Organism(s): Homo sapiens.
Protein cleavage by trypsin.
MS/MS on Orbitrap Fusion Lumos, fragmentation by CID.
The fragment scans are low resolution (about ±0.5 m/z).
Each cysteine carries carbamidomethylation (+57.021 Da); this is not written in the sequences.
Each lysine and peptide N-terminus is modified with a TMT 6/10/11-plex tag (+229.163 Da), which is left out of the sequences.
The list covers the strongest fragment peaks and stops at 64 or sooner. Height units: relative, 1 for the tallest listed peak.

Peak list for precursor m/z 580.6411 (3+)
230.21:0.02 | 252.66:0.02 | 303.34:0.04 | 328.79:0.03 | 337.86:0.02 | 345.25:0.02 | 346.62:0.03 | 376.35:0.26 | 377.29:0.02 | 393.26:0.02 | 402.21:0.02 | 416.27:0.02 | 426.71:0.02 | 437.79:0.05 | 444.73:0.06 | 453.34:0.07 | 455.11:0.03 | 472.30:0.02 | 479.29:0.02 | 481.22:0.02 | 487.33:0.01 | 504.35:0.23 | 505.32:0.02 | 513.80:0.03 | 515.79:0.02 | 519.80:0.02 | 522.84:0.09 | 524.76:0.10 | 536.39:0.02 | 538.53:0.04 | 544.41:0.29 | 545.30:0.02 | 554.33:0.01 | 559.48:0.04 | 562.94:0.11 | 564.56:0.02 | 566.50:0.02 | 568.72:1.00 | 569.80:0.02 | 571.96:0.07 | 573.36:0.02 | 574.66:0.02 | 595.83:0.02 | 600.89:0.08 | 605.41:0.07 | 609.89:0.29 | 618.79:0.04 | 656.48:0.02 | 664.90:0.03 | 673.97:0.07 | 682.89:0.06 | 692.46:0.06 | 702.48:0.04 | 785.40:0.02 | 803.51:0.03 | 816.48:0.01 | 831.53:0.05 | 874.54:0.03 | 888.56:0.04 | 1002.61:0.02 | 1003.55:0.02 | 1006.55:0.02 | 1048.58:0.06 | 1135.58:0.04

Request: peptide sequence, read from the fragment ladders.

The precursor at m/z 580.6411, charge 3+, has a neutral mass of 1738.901 Da.

Stepping through the y ions from the C-terminus, beginning from water plus a proton (19.018):
y1 376.35: +357.33 = K(+229.16)
y2 504.35: +128.00 = Q
y3 605.41: +101.06 = T
y4 692.46: +87.05 = S
MH+ exceeds the last y ion by 1047.45, corresponding to a gap (residues unknown)

b-ion series, N-terminus onward, starting at 1.007 (a proton):
b 702.48: +701.47 = a gap that may be D + K(+229.16), after taking off the terminal +229.16 (this step gives no order)
b 831.53: +129.05 = E
b 888.56: +57.03 = G
b 1048.58: +160.02 = C(+57.02)
b 1135.58: +87.00 = S
Delta mass, final b ion to full peptide (MH+ minus water): 586.32 = a gap (residues unknown)

What the steps support is <gap 701.47>EGCSTQK; they leave the rest open.

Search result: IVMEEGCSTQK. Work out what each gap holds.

701.47: [TMT6plex]-IVME, 701.398 by calculation
Its calculated mass is 1738.900 Da, and the precursor gives 1738.901.

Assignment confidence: 0.99
Annotated peaks:
- 303.34: y3 2+
- 376.35: y1
- 377.29: y1 13C
- 416.27: b5 2+
- 426.71: y5 2+
- 504.35: y2
- 505.32: y2 13C
- 524.76: b7 2+
- 568.72: b8 2+
- 605.41: y3
- 609.89: b9-H2O 2+
- 673.97: b10-H2O 2+
- 682.89: b10 2+
- 692.46: y4
- 702.48: b4
- 831.53: b5
- 888.56: b6
- 1048.58: b7
- 1135.58: b8